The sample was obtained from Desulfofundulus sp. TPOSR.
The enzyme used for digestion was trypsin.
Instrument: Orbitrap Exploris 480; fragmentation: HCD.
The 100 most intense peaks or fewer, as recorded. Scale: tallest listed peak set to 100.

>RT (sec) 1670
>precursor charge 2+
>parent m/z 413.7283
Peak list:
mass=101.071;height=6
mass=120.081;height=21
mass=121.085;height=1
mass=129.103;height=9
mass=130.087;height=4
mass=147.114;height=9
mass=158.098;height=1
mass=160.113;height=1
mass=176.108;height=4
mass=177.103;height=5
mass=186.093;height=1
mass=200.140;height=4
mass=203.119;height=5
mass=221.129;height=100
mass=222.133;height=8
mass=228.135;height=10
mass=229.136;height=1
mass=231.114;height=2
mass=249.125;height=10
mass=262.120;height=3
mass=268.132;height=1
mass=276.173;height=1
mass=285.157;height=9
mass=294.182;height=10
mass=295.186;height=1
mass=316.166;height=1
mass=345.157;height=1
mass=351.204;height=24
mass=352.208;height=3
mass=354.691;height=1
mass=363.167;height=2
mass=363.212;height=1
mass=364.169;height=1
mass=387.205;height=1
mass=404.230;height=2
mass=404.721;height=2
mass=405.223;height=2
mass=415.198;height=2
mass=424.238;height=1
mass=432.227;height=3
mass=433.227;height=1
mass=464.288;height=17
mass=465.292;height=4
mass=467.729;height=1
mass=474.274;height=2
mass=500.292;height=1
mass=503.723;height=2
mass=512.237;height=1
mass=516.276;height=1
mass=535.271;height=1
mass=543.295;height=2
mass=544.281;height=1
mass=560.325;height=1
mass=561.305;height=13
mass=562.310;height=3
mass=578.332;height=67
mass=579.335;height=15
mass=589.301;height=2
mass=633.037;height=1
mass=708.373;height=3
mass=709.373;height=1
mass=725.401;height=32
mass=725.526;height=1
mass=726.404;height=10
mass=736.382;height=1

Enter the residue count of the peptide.
The peptide has 7 residues.

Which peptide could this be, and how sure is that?
  TFNLGFK: near certain

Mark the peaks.
147.114 y1, 294.182 y2, 351.204 y3, 464.288 y4, 578.332 y5, 725.401 y6, 249.125 b2, 363.167 b3, 129.103 y1-18, 130.087 y1-17, 276.173 y2-18, 561.305 y5-17, 708.373 y6-17, 354.691 y6-17^2, 231.114 b2-18, 345.157 b3-18, 221.129 a2, 404.721 precursor-18^2, 200.140 int NL-28, 228.135 int NL, 262.120 int FN, 285.157 int NLG, 432.227 int FNLG, 120.081 F immonium, 121.085 F immonium 13C, 222.133 a2 13C, 229.136 int NL 13C, 295.186 y2 13C, 352.208 y3 13C, 364.169 b3 13C, 405.223 precursor-18^2 13C, 433.227 int FNLG 13C, 465.292 y4 13C, 562.310 y5-17 13C, 579.335 y5 13C, 709.373 y6-17 13C, 726.404 y6 13C

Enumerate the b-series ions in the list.
b2 and b3.

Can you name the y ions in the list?
y1, y2, y3, y4, y5 and y6.

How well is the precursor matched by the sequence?
A theoretical m/z of 413.7265 puts the error at +4.3 ppm.